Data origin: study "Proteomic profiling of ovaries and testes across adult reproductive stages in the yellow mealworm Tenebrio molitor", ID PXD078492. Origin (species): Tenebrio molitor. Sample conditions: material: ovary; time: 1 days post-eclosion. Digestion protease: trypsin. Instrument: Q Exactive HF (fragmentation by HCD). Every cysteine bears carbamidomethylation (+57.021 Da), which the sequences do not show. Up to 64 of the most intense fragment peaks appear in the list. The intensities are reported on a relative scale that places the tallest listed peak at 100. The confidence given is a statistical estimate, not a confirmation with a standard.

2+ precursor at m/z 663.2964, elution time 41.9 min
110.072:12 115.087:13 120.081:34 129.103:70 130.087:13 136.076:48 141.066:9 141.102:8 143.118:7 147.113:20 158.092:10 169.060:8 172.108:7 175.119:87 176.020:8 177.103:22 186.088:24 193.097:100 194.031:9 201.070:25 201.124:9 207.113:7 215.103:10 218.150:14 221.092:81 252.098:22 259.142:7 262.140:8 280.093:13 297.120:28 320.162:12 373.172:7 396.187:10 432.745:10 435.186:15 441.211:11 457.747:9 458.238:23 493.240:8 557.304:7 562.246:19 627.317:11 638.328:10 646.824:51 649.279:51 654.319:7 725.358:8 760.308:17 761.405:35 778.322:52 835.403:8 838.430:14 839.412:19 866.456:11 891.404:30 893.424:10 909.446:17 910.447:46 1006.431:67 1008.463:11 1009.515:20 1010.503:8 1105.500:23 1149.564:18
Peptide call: GYVDIESGNEDK (99%)
Mods: none
Elemental formula: C55H84N14O24
Calculated mass: 1324.5783 Da
Error: -0.0 ppm
Backbone bonds with an ion: 8 of 11
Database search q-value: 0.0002
Residues whose order the peaks leave open: G1-Y2, G8-E10
Assignments:
| m/z | ion |
|---|---|
| 193.10 | a2 |
| 221.09 | b2 |
| 129.10 | y1-H2O |
| 1006.43 | y9 |
| 778.32 | y7 |
| 649.28 | y6 |
| 136.08 | Imm-Y |
| 891.40 | y8 |
| 1105.50 | y10 |
| 147.11 | y1 |
| 562.25 | y5 |
| 760.31 | y7-H2O |
| 435.19 | b4 |
| 130.09 | y1-NH3 |
| 320.16 | b3 |
| 262.14 | y2 |
| 373.17 | y3-H2O |